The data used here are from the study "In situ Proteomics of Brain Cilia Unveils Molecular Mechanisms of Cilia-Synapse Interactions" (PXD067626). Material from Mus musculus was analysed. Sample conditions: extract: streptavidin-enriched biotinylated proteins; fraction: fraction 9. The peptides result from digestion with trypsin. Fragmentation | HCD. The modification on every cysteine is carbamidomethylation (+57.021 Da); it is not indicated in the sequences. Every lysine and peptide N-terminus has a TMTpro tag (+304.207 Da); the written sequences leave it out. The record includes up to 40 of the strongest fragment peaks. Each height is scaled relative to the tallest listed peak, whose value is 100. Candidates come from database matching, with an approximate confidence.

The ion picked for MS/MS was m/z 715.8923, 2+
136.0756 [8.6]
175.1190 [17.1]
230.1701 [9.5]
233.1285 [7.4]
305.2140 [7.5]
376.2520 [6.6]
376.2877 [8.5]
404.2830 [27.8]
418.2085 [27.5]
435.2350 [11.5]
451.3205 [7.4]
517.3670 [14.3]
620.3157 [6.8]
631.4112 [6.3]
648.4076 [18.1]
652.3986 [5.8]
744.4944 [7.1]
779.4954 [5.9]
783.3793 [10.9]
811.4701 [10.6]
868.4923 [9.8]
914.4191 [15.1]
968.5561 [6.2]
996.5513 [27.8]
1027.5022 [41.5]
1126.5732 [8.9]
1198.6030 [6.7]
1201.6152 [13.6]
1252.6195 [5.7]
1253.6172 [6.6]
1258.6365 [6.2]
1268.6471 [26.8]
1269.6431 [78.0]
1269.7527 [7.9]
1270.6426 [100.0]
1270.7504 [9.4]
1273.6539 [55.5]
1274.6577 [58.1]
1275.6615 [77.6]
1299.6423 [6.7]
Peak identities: 1027.5022 (y8), 404.2830 (b1), 996.5513 (b6), 418.2085 (y3-NH3), 648.4076 (b3), 175.1190 (y1), 914.4191 (y7), 517.3670 (b2), 435.2350 (y3), 783.3793 (y6), 811.4701 (b4), 868.4923 (b5), 136.0756 (imm. Y), 376.2877 (a1), 305.2140 (whole tag), 620.3157 (y5), 968.5561 (a6)
Sequence: VLMYGQPYR
How sure: 0.99
Modifications: only the fixed ones
Mass error: -0.8 ppm
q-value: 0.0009
Protein: Seipin (Bscl2, Q9Z2E9)
Protein's organism: Mus musculus
Neutral mass: 1429.770 Da
Stretches of unproven order: P7-Y8